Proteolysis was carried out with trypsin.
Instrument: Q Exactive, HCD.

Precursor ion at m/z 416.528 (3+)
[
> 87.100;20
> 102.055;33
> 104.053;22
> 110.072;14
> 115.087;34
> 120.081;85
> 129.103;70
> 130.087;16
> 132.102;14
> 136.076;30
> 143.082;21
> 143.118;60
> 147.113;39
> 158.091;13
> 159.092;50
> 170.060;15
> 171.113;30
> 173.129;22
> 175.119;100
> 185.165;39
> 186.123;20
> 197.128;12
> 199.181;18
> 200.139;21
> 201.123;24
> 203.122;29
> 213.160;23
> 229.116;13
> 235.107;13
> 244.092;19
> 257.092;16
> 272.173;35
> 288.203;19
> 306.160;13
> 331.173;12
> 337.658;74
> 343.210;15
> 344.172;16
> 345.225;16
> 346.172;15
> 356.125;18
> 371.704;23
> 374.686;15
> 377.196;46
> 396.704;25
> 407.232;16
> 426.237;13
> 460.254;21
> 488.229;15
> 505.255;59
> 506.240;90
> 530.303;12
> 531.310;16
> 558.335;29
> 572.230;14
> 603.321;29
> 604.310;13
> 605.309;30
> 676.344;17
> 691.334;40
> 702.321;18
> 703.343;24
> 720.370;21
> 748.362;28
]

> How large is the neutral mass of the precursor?
The neutral mass is 1246.562 Da, from (m/z − 1.00728) × 3.

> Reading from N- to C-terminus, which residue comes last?
R, arginine.

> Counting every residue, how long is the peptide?
The peptide has 12 residues.

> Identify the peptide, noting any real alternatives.
NEADAAAVEAMR
Est. probability: 99%

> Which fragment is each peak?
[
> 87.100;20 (none)
> 102.055;33 (imm. E)
> 104.053;22 (imm. M)
> 110.072;14 (none)
> 115.087;34 (none)
> 120.081;85 (none)
> 129.103;70 (none)
> 130.087;16 (none)
> 132.102;14 (none)
> 136.076;30 (none)
> 143.082;21 (none)
> 143.118;60 (none)
> 147.113;39 (none)
> 158.091;13 (y1-NH3)
> 159.092;50 (none)
> 170.060;15 (none)
> 171.113;30 (none)
> 173.129;22 (none)
> 175.119;100 (y1)
> 185.165;39 (none)
> 186.123;20 (none)
> 197.128;12 (none)
> 199.181;18 (none)
> 200.139;21 (none)
> 201.123;24 (none)
> 203.122;29 (none)
> 213.160;23 (none)
> 229.116;13 (none)
> 235.107;13 (none)
> 244.092;19 (b2)
> 257.092;16 (none)
> 272.173;35 (none)
> 288.203;19 (none)
> 306.160;13 (y2)
> 331.173;12 (none)
> 337.658;74 (none)
> 343.210;15 (none)
> 344.172;16 (none)
> 345.225;16 (none)
> 346.172;15 (none)
> 356.125;18 (none)
> 371.704;23 (none)
> 374.686;15 (none)
> 377.196;46 (y3)
> 396.704;25 (none)
> 407.232;16 (none)
> 426.237;13 (none)
> 460.254;21 (none)
> 488.229;15 (y4-H2O)
> 505.255;59 (none)
> 506.240;90 (y4)
> 530.303;12 (none)
> 531.310;16 (none)
> 558.335;29 (none)
> 572.230;14 (b6)
> 603.321;29 (none)
> 604.310;13 (none)
> 605.309;30 (y5)
> 676.344;17 (y6)
> 691.334;40 (none)
> 702.321;18 (none)
> 703.343;24 (none)
> 720.370;21 (none)
> 748.362;28 (none)
]

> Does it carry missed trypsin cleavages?
No.

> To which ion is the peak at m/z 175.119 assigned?
m/z 175.119 represents y1, namely the last residue (R), charge 1+.